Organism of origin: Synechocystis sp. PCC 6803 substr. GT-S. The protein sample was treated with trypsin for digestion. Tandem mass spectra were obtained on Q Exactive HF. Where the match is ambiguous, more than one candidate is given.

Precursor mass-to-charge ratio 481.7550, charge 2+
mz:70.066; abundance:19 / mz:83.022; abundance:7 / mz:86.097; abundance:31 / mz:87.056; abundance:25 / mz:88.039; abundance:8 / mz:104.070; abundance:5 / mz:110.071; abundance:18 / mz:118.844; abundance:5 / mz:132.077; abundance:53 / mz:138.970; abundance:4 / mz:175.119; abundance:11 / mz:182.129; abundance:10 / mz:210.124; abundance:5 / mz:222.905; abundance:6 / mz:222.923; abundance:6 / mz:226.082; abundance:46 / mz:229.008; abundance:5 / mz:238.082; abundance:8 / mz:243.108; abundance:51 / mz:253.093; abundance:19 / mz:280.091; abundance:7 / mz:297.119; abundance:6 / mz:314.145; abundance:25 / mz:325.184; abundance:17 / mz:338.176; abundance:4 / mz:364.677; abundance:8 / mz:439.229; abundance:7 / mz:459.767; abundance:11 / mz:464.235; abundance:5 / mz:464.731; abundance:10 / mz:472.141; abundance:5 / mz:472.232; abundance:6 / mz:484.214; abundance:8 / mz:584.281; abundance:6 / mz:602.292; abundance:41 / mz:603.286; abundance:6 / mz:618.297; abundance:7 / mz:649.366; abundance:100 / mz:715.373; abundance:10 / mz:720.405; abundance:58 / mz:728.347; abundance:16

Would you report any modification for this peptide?
No modifications to list.

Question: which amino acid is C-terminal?
Arginine, R.

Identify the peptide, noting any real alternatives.
NQAPLTYR
Probability correct: 99%
Close rivals: none in contention

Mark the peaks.
70.066 [imm(P)], 86.097 [imm(L/I)], 87.056 [a1], 175.119 [y1], 226.082 [b2-NH3], 243.108 [b2], 297.119 [b3-NH3], 314.145 [b3], 325.184 [y5++], 439.229 [y3], 649.366 [y5], 720.405 [y6]